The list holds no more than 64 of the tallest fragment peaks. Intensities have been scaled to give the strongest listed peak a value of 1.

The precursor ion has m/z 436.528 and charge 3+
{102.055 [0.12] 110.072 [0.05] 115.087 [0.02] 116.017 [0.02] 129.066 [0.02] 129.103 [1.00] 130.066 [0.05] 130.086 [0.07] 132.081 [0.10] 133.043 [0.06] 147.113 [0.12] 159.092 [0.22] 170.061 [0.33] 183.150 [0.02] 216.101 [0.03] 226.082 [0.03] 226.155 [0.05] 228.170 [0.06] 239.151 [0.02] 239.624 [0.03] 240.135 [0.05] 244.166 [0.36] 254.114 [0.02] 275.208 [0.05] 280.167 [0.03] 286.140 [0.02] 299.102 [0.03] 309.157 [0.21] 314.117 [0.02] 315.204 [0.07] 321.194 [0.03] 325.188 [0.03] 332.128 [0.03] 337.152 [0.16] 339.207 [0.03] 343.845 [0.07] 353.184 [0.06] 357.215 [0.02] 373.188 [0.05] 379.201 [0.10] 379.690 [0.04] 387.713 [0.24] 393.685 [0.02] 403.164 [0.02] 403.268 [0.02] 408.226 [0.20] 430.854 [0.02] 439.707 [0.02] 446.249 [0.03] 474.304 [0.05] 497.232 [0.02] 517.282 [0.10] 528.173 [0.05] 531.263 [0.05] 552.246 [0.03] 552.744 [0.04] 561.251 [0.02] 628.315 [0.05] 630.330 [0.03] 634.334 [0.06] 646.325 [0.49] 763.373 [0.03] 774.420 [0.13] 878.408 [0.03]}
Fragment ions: 147.113: y1 +K, 275.208: y2 +K, 403.268: y3 +Q, 474.304: y4 +A, 634.334: y5 +C(cam), 763.373: y6 +E, 878.408: y7 +D, 439.707: y7 2+, 561.251: y9 2+ +EN, 129.103: y1-H2O, 130.086: y1-NH3, 309.157: y5-NH3 2+, 373.188: y6-H2O 2+, 552.246: y9-H2O 2+, 552.744: y9-NH3 2+, 528.173: b4-NH3, 430.854: precursor-NH3 3+, 102.055: immonium E, 133.043: immonium C(cam), 159.092: immonium W
Rank 1: WENDEC(cam)AQKK [very strong, 99%]
Formula: C54H82N16O20S | Intensity explained: 40% | Bond coverage: 8 of 9
Looks chimeric with: VKEAMAPK [z=2] - 228.170: b2, 244.166: y2, 315.204: y3, 357.215: b3, 517.282: y5, 630.330: b6, 646.325: y6, 774.420: y7

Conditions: The proteins were cleaved with trypsin. The experiment used Orbitrap Exploris 480 as its mass spectrometer.